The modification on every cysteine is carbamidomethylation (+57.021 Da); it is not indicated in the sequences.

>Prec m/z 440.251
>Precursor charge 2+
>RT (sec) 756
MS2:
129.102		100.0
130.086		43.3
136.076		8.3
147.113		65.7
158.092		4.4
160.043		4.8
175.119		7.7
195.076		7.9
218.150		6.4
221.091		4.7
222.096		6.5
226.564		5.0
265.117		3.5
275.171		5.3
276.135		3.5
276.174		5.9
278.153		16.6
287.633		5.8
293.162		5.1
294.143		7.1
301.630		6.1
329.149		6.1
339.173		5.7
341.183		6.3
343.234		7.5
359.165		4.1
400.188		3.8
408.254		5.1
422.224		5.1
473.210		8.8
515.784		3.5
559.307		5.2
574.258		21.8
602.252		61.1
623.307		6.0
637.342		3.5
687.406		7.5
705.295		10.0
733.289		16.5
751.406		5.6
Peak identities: y1-18 (129.102) | y1-17 (130.086) | y1 (147.113) | y3-64 (343.234) | parent-64^2+ (408.254) | y5-64 (559.307) | y5 (623.307) | y6-64 (687.406) | y6 (751.406)
Best match: KKDTM[+15.9949]IK 95%
PTMs: oxidation on M5; Formula: C37H70N10O12S; Calculated monoisotopic mass: 878.4895 Da; Share of listed intensity explained: 48%; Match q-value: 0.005; From protein: Transcriptional regulator with HTH domain and aminotransferase domain (Ferpe_0343, H9UAE1); Taxon: Fervidobacterium pennivorans; Observed mass: 878.487 Da; Order not shown by the fragments: D3-I6

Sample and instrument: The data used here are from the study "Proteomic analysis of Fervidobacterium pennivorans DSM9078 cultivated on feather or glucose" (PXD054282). The sample is from Fervidobacterium pennivorans DSM 9078. Recorded for this sample: strain: DSM 9078; genome: CP003260. Peptides were produced with trypsin as the protease. Analysis was carried out on Orbitrap Exploris 480.